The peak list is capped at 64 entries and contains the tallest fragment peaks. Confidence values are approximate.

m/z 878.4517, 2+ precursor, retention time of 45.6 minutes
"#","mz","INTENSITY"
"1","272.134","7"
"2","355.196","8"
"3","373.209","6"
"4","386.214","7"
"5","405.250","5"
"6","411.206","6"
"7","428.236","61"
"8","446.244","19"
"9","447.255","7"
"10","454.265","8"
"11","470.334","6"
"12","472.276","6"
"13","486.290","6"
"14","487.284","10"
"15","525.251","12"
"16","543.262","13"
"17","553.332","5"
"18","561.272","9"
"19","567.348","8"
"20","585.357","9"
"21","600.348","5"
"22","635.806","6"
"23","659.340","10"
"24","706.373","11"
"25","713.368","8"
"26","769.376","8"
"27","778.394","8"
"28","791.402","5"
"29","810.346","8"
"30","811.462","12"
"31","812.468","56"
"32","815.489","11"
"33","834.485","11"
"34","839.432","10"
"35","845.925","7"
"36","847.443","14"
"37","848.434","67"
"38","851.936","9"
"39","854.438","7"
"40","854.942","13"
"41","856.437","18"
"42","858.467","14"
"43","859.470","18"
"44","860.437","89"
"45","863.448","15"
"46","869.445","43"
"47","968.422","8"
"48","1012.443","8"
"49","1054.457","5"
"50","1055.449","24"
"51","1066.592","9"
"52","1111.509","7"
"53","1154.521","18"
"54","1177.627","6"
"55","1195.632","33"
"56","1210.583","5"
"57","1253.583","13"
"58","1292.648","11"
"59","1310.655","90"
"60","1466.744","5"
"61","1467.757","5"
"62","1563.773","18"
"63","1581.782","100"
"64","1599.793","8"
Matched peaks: 1581.782 [b15], 1310.655 [b13], 428.236 [y3-H2O], 869.445 [parent-H2O(2+)], 1195.632 [b12], 1055.449 [y9-NH3], 446.244 [y3], 1154.521 [y10-NH3], 1563.773 [b15-H2O], 543.262 [y4-H2O], 1253.583 [y11-NH3], 1292.648 [b13-H2O], 561.272 [y4], 585.357 [b6], 1066.592 [b11], 968.422 [y8-NH3], 567.348 [b6-H2O], 810.346 [y6-NH3], 355.196 [b4-H2O], 769.376 [y14-H2O(2+)], 778.394 [y14(2+)], 272.134 [y2-H2O], 486.290 [b5], 1177.627 [b12-H2O], 373.209 [b4], 635.806 [y11(2+)], 1054.457 [y9-H2O], 1467.757 [b14 M+1], 791.402 [b15(2+)], 1466.744 [b14]
Interpretation: LSTAIVVSSAHQ(+0.98)DRDR (confident)
Modifications: deamidation on Q12 | Chemical formula: C72H122N24O27 | Calculated mass: 1754.8911 Da | Mass error: -1.3 ppm | Bond coverage: 9 of 15 | Observed mass: 1754.889 Da | Order not fixed by the main ion series: L1-S2, T3-A4, V7-H11

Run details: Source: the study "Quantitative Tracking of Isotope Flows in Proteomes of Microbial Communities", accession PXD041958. Recorded for this sample: organism: acid mine drainage microbial community; material: biofilm; time: time point 0; setting: laboratory bioreactor, 40 °C, aerobic. The protein sample was treated with trypsin for digestion. The peptide ions were fragmented by CID; the mass spectrometer was LTQ Orbitrap Velos.